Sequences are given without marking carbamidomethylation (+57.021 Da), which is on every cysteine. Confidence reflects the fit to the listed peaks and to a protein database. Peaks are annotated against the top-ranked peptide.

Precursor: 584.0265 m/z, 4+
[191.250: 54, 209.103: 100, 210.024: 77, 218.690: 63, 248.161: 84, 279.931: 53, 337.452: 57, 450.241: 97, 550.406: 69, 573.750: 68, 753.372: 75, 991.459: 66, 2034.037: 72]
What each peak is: 209.103: b2; 450.241: b5; 248.161: y2; 753.372: y7
Best hit: HAAAVMHSESGGKTSEAFTGETK (60%); or something unlisted (40%)
Observed mass: 2332.077 Da

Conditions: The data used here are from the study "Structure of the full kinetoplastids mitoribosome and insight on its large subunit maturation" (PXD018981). Species in the dataset: Leishmania tarentolae and Trypanosoma cruzi cruzi. The sample was digested using trypsin. Instrument | Q Exactive.